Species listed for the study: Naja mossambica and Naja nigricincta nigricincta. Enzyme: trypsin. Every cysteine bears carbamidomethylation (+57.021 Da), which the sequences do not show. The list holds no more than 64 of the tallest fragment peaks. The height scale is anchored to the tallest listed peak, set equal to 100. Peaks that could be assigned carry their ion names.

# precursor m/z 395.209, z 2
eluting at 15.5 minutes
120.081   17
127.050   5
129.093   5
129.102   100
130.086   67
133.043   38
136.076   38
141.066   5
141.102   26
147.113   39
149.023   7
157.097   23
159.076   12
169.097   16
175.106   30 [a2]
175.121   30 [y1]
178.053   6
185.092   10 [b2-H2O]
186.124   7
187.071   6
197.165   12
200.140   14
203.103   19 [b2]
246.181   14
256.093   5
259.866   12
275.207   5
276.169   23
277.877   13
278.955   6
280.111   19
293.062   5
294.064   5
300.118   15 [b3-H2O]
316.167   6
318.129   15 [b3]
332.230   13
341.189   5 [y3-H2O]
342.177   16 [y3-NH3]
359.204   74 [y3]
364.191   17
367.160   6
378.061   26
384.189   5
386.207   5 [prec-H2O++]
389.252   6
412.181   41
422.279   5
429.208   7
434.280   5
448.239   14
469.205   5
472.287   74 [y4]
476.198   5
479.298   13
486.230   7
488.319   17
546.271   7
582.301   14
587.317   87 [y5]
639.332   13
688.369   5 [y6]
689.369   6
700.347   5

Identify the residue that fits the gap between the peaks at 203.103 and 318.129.
A difference of 115.026 is observed; it matches aspartate (D), residue mass 115.027.

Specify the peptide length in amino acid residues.
The peptide has 7 residues.

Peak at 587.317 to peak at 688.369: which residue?
It works out to 101.052, which fits threonine (T) (residue mass 101.048).

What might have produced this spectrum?
1. TTDLPSR (98%)

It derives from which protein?
L-amino-acid oxidase (A0A8C6VD58, Naja naja), residues 323 to 329 (not unique: other genes encoding it, 8).

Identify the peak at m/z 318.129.
What appears at m/z 318.129 is b3, namely the first 3 residues (TTD), charge 1+.

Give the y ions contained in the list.
y1, y3, y4, y5 and y6.